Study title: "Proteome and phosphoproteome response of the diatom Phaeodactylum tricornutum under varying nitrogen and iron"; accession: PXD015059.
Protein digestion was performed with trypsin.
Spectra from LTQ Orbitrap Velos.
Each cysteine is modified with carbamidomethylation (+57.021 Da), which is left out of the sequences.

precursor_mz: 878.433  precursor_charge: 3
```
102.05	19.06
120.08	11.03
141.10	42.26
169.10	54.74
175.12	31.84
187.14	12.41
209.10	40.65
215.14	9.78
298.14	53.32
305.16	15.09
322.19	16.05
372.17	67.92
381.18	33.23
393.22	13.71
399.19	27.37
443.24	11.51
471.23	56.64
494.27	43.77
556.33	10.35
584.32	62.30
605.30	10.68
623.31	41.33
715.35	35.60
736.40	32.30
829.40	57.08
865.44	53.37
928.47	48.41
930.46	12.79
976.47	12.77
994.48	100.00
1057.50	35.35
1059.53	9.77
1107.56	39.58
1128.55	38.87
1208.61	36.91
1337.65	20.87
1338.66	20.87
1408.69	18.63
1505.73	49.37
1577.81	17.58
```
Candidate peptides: {"AHYVLMNVEAPAETIEELETAFR": "99%"}
Molecular formula: C117H181N29O38S
Intensity explained: 92%
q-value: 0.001
Stretches of unproven order: A1-H2
Fragment matches:
```
102.05	19.06 = imm(E)
120.08	11.03 = imm(F)
141.10	42.26 = internal AP-CO
169.10	54.74 = internal AP
175.12	31.84 = y1+
187.14	12.41 = internal TI-CO
209.10	40.65 = b2+
215.14	9.78 = internal TI
298.14	53.32 = internal EAP
305.16	15.09 = y2-NH3+
322.19	16.05 = y2+
372.17	67.92 = b3+
381.18	33.23 = unknown
393.22	13.71 = y3+
399.19	27.37 = internal PAET
443.24	11.51 = a4+
471.23	56.64 = b4+
494.27	43.77 = y4+
556.33	10.35 = unknown
584.32	62.30 = b5+
605.30	10.68 = y5-H2O+
623.31	41.33 = y5+
715.35	35.60 = b6+
736.40	32.30 = y6+
829.40	57.08 = b7+
865.44	53.37 = y7+
928.47	48.41 = b8+
930.46	12.79 = unknown
976.47	12.77 = y8-H2O+
994.48	100.00 = y8+
1057.50	35.35 = b9+
1059.53	9.77 = unknown
1107.56	39.58 = y9+
1128.55	38.87 = b10+
1208.61	36.91 = y10+
1337.65	20.87 = y11+
1338.66	20.87 = unknown
1408.69	18.63 = y12+
1505.73	49.37 = y13+
1577.81	17.58 = unknown
```